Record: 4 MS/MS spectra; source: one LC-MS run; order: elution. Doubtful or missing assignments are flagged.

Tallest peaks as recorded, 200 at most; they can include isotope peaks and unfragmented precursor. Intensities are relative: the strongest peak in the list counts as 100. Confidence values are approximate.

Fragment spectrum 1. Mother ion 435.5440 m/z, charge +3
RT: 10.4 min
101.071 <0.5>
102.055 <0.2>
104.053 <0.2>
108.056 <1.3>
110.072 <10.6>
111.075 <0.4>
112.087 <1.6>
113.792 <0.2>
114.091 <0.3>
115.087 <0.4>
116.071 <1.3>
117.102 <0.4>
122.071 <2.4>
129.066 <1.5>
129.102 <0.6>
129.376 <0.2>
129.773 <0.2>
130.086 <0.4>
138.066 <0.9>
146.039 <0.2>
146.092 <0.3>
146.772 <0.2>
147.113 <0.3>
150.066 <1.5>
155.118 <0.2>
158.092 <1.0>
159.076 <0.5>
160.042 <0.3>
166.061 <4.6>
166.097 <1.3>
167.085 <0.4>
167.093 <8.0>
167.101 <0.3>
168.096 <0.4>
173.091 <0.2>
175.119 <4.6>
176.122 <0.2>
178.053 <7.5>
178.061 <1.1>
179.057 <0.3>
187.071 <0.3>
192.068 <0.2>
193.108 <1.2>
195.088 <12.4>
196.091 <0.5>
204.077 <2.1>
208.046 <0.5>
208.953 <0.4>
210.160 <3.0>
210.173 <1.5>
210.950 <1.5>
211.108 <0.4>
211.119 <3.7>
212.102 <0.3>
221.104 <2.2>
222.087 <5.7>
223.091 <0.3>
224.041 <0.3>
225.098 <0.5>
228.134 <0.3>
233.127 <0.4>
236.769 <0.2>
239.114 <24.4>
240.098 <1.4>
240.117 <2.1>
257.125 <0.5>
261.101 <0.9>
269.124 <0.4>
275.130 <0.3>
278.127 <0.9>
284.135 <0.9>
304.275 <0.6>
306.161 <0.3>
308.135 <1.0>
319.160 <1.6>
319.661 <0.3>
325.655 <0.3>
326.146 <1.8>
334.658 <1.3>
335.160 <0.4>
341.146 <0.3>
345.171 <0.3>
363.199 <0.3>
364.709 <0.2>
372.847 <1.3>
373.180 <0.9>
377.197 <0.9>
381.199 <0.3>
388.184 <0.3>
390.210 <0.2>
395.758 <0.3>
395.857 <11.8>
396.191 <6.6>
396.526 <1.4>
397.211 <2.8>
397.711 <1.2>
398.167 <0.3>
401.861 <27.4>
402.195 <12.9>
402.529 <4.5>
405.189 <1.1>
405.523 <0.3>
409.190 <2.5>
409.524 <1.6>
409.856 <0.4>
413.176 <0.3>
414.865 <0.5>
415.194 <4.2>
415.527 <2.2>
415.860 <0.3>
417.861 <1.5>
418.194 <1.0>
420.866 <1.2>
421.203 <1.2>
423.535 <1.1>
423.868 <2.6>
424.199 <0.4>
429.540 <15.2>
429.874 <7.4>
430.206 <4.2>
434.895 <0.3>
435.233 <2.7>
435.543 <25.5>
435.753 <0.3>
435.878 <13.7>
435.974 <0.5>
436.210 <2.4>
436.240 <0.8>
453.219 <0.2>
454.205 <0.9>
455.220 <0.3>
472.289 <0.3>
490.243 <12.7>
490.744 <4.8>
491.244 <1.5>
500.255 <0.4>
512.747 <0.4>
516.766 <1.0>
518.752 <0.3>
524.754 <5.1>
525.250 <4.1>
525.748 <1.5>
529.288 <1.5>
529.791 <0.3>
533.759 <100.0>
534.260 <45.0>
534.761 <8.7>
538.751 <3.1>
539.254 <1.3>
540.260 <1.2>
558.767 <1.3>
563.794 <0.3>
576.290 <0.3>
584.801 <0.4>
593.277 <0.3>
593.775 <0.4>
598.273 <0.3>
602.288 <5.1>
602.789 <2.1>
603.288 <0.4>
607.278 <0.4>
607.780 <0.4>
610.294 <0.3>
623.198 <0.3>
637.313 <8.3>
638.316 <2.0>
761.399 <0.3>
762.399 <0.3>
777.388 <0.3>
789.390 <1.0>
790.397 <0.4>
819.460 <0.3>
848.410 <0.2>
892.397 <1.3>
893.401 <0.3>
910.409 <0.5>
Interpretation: THSSVRPYTC(+57.02)P, probability 50%; or QQENMQRQSR, probability 15%
The fragments do not clearly separate these candidates.
Annotated peaks for the leading candidate: Imm-H at 110.072 | Imm-H 13C at 111.075 | Imm-R-NH3 at 112.087 | y1 at 116.071 | a2 at 211.119 | b2-H2O at 221.104 | int HS at 225.098 | b2 at 239.114 | b2 13C at 240.117 | b3-H2O at 308.135 | b3 at 326.146 | y6-H2O 2+ at 388.184 | y10 3+ at 401.861 | y10 3+ 13C at 402.195 | y10 3+ 13C2 at 402.529 | b4 at 413.176 | precursor-H2O 3+ at 429.540 | precursor-H2O 3+ 13C at 429.874 | precursor-H2O 3+ 13C2 at 430.206 | precursor 3+ at 435.543 | precursor 3+ 13C at 435.878 | precursor 3+ 13C2 at 436.210 | y8 2+ at 490.243 | y8 2+ 13C at 490.744 | y8 2+ 13C2 at 491.244 | y9-H2O 2+ at 524.754 | y9 2+ at 533.759 | y9 2+ 13C at 534.260 | y9 2+ 13C2 at 534.761 | y10-H2O 2+ at 593.277 | y10-NH3 2+ at 593.775 | y10 2+ at 602.288 | y10 2+ 13C at 602.789 | y10 2+ 13C2 at 603.288

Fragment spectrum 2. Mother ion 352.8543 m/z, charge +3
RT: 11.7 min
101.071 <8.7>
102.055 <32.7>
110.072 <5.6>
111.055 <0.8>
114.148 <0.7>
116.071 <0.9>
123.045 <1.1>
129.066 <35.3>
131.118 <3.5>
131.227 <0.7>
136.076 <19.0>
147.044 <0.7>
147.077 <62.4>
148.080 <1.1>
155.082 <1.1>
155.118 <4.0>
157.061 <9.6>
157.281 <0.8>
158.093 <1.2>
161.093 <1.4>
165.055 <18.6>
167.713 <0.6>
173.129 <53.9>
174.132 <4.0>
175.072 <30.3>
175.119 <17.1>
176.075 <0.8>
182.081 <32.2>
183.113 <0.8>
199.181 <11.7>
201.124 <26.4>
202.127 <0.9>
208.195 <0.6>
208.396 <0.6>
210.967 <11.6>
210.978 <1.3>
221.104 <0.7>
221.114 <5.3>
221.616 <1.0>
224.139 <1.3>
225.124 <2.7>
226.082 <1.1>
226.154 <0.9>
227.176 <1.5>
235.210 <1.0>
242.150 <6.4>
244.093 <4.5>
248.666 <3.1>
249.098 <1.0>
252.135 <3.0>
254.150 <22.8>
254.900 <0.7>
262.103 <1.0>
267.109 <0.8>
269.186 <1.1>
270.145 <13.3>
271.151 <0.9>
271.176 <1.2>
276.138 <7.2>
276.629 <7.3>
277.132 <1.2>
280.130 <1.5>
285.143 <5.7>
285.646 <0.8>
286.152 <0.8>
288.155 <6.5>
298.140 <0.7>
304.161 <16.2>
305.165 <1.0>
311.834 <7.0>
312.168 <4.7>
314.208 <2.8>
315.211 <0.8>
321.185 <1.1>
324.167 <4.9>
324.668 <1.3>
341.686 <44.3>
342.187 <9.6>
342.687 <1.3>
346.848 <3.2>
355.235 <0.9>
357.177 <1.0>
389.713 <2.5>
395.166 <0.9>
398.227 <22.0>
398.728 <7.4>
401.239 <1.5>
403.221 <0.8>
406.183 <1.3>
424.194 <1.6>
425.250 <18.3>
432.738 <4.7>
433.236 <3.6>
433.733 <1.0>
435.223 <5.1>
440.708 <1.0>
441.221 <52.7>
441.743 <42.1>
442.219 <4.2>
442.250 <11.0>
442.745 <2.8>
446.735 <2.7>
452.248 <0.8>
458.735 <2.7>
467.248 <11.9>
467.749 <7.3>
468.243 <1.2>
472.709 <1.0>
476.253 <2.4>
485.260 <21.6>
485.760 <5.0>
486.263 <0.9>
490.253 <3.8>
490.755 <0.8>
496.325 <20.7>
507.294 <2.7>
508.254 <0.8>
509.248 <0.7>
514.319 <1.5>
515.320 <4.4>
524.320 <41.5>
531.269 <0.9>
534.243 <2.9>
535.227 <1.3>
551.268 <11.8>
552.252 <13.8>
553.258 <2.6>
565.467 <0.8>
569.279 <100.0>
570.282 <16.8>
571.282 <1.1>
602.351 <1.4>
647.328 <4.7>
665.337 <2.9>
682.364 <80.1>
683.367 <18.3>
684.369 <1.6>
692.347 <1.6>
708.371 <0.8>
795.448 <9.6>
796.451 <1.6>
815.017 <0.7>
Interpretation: SSSLIQHER, probability 99%
Intensity explained: 70%
Annotated peaks: Imm-Q at 101.071 | Imm-E at 102.055 | Imm-H at 110.072 | a2 at 147.077 | a2 13C at 148.080 | b2-H2O at 157.061 | y1-NH3 at 158.093 | int SL-CO at 173.129 | int SL-CO 13C at 174.132 | b2 at 175.072 | y1 at 175.119 | b2 13C at 176.075 | int SL-H2O at 183.113 | int LI-CO at 199.181 | int SL at 201.124 | int SL 13C at 202.127 | y3 2+ at 221.114 | y3 2+ 13C at 221.616 | int LI at 227.176 | int IQ at 242.150 | b3-H2O at 244.093 | int HE-H2O at 249.098 | b3 at 262.103 | int HE at 267.109 | int SSL-H2O at 270.145 | int SSL-H2O 13C at 271.151 | y4-H2O 2+ at 276.138 | y4-NH3 2+ at 276.629 | y4-NH3 2+ 13C at 277.132 | y4 2+ at 285.143 | y4 2+ 13C at 285.646 | y2-H2O at 286.152 | int SSL at 288.155 | y2 at 304.161 | y2 13C at 305.165 | int SLI at 314.208 | int SLI 13C at 315.211 | y5 2+ at 341.686 | y5 2+ 13C at 342.187 | y5 2+ 13C2 at 342.687 | precursor-H2O 3+ at 346.848 | int LIQ at 355.235 | b4-H2O at 357.177 | y6-NH3 2+ at 389.713 | int QHE at 395.166 | y6 2+ at 398.227 | y6 2+ 13C at 398.728 | int SSLI at 401.239 | y3-NH3 at 424.194 | y7-H2O 2+ at 432.738 | y7-H2O 2+ 13C at 433.236 | y7-H2O 2+ 13C2 at 433.733 | y3 at 441.221 | y7 2+ at 441.743 | y8-H2O 2+ at 476.253 | y8 2+ at 485.260 | y8 2+ 13C at 485.760 | y8 2+ 13C2 at 486.263 | int IQHE at 508.254 | y4-H2O at 551.268 | y4-NH3 at 552.252 | y4-NH3 13C at 553.258 | y4 at 569.279 | y4 13C at 570.282 | y4 13C2 at 571.282 | y5-NH3 at 665.337 | y5 at 682.364 | y5 13C at 683.367 | y5 13C2 at 684.369 | y6 at 795.448 | y6 13C at 796.451

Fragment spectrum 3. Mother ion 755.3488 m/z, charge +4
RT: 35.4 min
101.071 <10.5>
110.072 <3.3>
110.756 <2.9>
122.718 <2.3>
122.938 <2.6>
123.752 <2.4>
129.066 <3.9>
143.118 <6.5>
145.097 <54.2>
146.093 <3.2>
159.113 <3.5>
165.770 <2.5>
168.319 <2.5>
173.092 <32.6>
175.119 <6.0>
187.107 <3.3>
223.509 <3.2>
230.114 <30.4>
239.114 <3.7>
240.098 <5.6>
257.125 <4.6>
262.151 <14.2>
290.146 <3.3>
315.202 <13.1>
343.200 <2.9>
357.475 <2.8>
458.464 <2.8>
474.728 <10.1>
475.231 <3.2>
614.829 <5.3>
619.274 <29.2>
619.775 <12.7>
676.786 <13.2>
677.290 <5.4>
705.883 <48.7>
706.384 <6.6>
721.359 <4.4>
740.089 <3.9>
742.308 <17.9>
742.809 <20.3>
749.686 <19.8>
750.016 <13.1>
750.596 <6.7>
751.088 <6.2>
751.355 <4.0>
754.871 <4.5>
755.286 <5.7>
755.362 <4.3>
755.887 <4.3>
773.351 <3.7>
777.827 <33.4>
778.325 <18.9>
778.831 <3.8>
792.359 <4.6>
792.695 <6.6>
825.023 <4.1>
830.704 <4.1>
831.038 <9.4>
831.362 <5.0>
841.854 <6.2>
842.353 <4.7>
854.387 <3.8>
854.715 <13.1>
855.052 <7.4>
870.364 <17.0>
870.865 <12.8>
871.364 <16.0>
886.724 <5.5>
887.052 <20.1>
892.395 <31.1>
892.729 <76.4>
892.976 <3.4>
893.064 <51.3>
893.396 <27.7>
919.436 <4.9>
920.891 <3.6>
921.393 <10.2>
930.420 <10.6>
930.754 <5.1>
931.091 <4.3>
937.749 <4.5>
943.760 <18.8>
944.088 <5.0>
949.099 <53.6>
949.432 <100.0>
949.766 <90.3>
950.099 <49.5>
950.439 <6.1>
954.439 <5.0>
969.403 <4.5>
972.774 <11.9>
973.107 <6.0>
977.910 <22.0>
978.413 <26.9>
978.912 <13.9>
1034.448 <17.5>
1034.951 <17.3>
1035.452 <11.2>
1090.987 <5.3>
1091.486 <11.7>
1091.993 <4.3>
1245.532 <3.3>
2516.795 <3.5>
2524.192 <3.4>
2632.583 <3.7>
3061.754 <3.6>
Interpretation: TAGINADGHLINTGQAMDSSDNSERTGER at M+1, probability 85%
Intensity explained: 77%
Annotated peaks: Imm-Q at 101.071 | Imm-H at 110.072 | int AG at 129.066 | a2 at 145.097 | b2 at 173.092 | y1 at 175.119 | b3 at 230.114 | int GQA at 257.125 | a4 at 315.202 | b4 at 343.200 | y8 2+ at 474.728 | y8 2+ 13C at 475.231 | y11 2+ at 619.274 | y11 2+ 13C at 619.775 | y12 2+ at 676.786 | y12 2+ 13C at 677.290 | y13 2+ at 742.308 | y13 2+ 13C at 742.809 | precursor-H2O 4+ at 750.596 | y21 3+ at 773.351 | y14 2+ at 777.827 | y14 2+ 13C at 778.325 | y14 2+ 13C2 at 778.831 | y22 3+ at 792.359 | y22 3+ 13C at 792.695 | y23 3+ at 830.704 | y23 3+ 13C at 831.038 | y15 2+ at 841.854 | y15 2+ 13C at 842.353 | y24 3+ at 854.387 | y24 3+ 13C at 854.715 | y24 3+ 13C2 at 855.052 | y16 2+ at 870.364 | y16 2+ 13C at 870.865 | y16 2+ 13C2 at 871.364 | y25 3+ at 892.395 | y25 3+ 13C at 892.729 | y25 3+ 13C2 at 893.064 | y25 3+ 13C3 at 893.396 | y17 2+ at 920.891 | y17 2+ 13C at 921.393 | y27 3+ at 949.099 | y27 3+ 13C at 949.432 | y27 3+ 13C2 at 949.766 | y27 3+ 13C3 at 950.099 | y18-NH3 2+ at 969.403 | y28 3+ at 972.774 | y28 3+ 13C at 973.107 | y18 2+ at 977.910 | y18 2+ 13C at 978.413 | y18 2+ 13C2 at 978.912 | y19 2+ at 1034.448 | y19 2+ 13C at 1034.951 | y19 2+ 13C2 at 1035.452 | y20 2+ at 1090.987 | y20 2+ 13C at 1091.486 | y20 2+ 13C2 at 1091.993

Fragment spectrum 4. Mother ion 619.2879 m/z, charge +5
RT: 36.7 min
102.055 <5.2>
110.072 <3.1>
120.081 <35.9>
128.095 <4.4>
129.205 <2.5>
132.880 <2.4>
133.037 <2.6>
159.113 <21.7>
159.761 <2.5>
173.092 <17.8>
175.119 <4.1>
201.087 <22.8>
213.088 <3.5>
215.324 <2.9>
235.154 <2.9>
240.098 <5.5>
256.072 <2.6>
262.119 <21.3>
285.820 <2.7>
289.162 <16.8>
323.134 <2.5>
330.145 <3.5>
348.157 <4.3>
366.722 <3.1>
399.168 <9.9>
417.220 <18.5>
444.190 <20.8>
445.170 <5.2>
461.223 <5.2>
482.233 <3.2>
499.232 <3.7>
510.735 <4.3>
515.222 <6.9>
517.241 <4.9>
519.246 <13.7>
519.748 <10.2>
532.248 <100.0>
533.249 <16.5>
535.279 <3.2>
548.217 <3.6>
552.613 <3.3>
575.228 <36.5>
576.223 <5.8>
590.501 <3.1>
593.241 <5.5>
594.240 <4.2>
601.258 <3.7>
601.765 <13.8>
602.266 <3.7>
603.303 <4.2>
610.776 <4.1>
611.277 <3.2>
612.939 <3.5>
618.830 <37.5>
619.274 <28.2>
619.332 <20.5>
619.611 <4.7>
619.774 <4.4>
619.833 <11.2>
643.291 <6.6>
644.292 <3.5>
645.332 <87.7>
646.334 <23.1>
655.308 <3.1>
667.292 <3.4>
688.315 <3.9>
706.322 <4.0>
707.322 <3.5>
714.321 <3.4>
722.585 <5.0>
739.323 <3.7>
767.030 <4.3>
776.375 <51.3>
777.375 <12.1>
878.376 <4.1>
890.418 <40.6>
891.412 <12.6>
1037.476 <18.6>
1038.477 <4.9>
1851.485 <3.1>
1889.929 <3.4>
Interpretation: (+42.01)-NVFAMFDQSQIQEFKEAFNMIDQNR, probability 90%
Intensity explained: 59%
Annotated peaks: Imm-E at 102.055 | Imm-F at 120.081 | int EA-CO at 173.092 | y1 at 175.119 | int EA at 201.087 | int FN at 262.119 | y2 at 289.162 | int EAF-H2O at 330.145 | int EAF at 348.157 | y3 at 417.220 | y8-NH3 2+ at 510.735 | y4-NH3 at 515.222 | y8 2+ at 519.246 | y8 2+ 13C at 519.748 | y4 at 532.248 | y4 13C at 533.249 | y10-NH3 2+ at 610.776 | y10-NH3 2+ 13C at 611.277 | y5 at 645.332 | y5 13C at 646.334 | y6 at 776.375 | y6 13C at 777.375 | y7 at 890.418 | y8 at 1037.476 | y8 13C at 1038.477

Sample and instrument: The sample is from Homo sapiens. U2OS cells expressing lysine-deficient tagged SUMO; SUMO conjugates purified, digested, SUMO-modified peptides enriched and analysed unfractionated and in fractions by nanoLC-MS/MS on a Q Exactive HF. Fragmentation type: HCD.